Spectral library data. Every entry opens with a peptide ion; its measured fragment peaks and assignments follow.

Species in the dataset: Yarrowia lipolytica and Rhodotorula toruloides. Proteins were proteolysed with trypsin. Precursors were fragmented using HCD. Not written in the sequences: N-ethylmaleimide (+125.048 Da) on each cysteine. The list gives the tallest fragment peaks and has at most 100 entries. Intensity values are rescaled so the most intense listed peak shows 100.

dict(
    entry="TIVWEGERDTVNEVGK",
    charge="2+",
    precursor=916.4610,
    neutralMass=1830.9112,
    msms=[(1703.87, 9.3), (1685.81, 28.5, "b15"), (1628.79, 81.8, "b14"), (1617.78, 24.6, "y14"), (1600.80, 16.1, "a14"), (1529.72, 100.0, "b13"), (1518.72, 47.7, "y13"), (1501.72, 19.1, "a13"), (1500.69, 6.8, "y13-H2O"), (1414.66, 7.2), (1400.68, 30.1, "b12"), (1332.63, 31.7, "y12"), (1315.59, 28.4, "y12-NH3"), (1286.64, 46.3, "b11"), (1258.63, 10.6), (1232.59, 10.6), (1216.52, 15.4), (1203.59, 43.3, "y11"), (1186.55, 18.5, "y11-NH3"), (1133.52, 12.5), (1132.53, 9.9), (1087.49, 10.4), (1086.52, 26.9, "b9"), (1030.44, 8.2), (1017.52, 12.5, "y9"), (1003.48, 14.0), (971.50, 8.6, "b8"), (946.46, 6.2), (907.45, 43.6, "precursor-H2O²⁺"), (901.40, 10.7), (898.47, 6.9), (894.45, 28.8), (865.92, 8.9), (857.39, 6.3), (809.39, 83.7, "y14²⁺"), (800.88, 7.8, "y14-NH3²⁺"), (799.40, 25.8), (765.36, 41.0, "b13²⁺"), (759.86, 47.5, "y13²⁺"), (751.35, 11.4, "y13-NH3²⁺"), (750.85, 6.2, "y13-H2O²⁺"), (746.40, 17.0, "y7"), (700.84, 17.3, "b12²⁺"), (666.82, 7.3, "y12²⁺"), (658.30, 13.4, "y12-NH3²⁺"), (645.36, 11.5, "y6"), (629.32, 7.7, "b5"), (602.31, 10.5, "y11²⁺"), (594.29, 6.6, "b10²⁺"), (546.29, 22.8, "y5"), (500.28, 8.6, "b4"), (432.24, 11.2, "y4"), (415.19, 6.4), (414.23, 7.9, "y4-H2O"), (343.16, 9.1, "VNE internal"), (316.13, 5.2, "WE internal"), (314.21, 27.5, "b3"), (303.20, 53.9, "y3"), (286.16, 9.3, "VW internal"), (269.19, 5.7), (244.09, 11.3, "NE internal"), (218.11, 4.7), (215.14, 70.6, "b2"), (204.13, 99.9, "y2"), (204.11, 5.8), (201.97, 4.8), (187.14, 65.4, "a2"), (186.12, 16.0, "y2-H2O"), (178.32, 13.1), (159.09, 12.9, "W immonium"), (157.13, 4.0), (147.11, 21.8, "y1"), (141.62, 3.5), (140.35, 3.4), (130.09, 12.4, "y1-NH3"), (129.10, 16.6, "y1-H2O"), (123.98, 3.8)]
)
Chance of being right: 99%